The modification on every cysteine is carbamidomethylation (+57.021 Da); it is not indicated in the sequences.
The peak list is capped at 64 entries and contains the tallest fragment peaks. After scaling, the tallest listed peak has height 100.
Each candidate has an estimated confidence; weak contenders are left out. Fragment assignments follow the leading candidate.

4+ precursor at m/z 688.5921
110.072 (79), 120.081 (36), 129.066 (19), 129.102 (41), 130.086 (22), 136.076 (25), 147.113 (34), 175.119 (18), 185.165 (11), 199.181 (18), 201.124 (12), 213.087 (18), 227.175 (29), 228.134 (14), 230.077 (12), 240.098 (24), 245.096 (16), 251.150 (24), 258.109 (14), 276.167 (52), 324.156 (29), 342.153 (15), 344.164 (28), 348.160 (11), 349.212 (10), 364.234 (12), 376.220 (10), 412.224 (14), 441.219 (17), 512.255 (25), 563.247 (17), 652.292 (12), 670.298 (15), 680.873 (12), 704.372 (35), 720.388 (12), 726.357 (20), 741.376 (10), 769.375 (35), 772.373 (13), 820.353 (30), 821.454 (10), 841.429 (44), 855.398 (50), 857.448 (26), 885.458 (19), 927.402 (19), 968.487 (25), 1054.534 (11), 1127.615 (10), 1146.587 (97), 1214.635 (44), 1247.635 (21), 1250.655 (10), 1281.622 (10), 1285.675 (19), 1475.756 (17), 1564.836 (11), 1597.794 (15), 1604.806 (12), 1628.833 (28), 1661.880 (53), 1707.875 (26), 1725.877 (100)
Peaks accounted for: H immonium = 110.07; F immonium = 120.08; y(1)-H2O = 129.10; y(1)-NH3 = 130.09; Y immonium = 136.08; y(1) = 147.11; b(2)-H2O = 240.10; b(2) = 258.11; int. PPE = 324.16; int. PM[+15.9949]V = 344.16; int. VPPM[+15.9949] = 441.22; int. PPM[+15.9949]VA = 512.26; b(5)-H2O = 563.25; y(6) = 704.37; y(7) = 841.43; b(9) = 927.40; y(10) = 1214.64; y(23)(2+) = 1247.64; y(11) = 1285.68; y(14)-CH4SO = 1564.84; y(14) = 1628.83; y(15)-CH4SO = 1661.88; y(15)-H2O = 1707.88; y(15) = 1725.88
Proposed peptide: EQPPESTSAVPPM[+15.9949]VAPYIHSVFSHK 90%
Modified residues: oxidation on M13 | Molecular formula: C124H187N31O38S | Share of listed intensity explained: 50% | Bonds covered: 9 of 24 | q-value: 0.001 | Residues the ladder does not order: E1-Q2, P3-A9, P12-V14, P16-I18, S20-H24

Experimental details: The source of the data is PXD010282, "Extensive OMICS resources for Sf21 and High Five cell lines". The study's record names Spodoptera frugiperda and Trichoplusia ni. Digestion of the proteins employed trypsin. Multiply charged fragments may be listed at their singly charged m/z, since the data were charge-deconvoluted.